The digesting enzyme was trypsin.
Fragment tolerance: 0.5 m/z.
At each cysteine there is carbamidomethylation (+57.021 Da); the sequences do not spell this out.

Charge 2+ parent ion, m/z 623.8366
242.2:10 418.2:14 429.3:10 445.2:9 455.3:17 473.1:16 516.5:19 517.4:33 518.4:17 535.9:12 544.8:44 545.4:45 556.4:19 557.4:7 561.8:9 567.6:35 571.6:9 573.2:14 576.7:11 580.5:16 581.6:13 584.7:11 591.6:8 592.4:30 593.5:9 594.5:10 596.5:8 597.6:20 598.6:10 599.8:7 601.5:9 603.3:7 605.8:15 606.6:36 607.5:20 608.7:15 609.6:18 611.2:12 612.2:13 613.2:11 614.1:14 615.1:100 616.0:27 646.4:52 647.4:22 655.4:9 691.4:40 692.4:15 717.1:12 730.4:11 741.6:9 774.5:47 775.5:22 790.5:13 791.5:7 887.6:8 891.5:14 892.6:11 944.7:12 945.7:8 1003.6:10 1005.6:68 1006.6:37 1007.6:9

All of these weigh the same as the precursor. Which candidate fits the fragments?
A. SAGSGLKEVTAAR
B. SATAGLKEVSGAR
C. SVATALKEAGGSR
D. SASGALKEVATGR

Option A.

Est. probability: 99%
Identified fragments: y4+ = 418.2 | y5+ = 517.4 | y6+ = 646.4 | y7+ = 774.5 | y8+ = 887.6 | y9+ = 944.7 | y10++ = 516.5 | y11++ = 544.8 | y12++ = 580.5 | b7+ = 601.5 | b8+ = 730.4 | b6-H2O+ = 455.3 | b6+ or y9++ = 473.1 | prec-H2O++ = 615.1 | y6+ isotope = 647.4 | y7+ isotope = 775.5 | y9+ isotope = 945.7